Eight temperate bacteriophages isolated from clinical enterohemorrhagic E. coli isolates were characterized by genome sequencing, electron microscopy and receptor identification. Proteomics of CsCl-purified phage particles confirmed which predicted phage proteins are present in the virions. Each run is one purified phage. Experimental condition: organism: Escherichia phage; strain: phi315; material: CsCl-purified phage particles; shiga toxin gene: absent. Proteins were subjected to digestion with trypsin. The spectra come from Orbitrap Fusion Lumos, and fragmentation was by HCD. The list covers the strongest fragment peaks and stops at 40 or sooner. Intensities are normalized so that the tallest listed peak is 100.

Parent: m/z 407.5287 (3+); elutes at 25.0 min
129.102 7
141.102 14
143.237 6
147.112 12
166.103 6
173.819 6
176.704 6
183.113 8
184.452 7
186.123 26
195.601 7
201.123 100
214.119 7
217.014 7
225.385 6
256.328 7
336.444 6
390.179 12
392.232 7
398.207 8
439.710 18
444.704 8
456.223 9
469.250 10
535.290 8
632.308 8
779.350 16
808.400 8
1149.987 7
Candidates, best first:
1. DLNVM(ox)YHNAK	99%
PTMs: oxidation on M5; Precursor mass error: -1.1 ppm; Precursor neutral mass: 1219.564 Da; Order not fixed by the main ion series: D1-N3, H7-A9
Ions assigned:
mz,ion
147.112,y1
469.250,y4
632.308,y5
779.350,y6
390.179,y6^2+
439.710,y7^2+
129.102,y1-H2O
201.123,a2
186.123,int(NV-CO)
214.119,int(NV)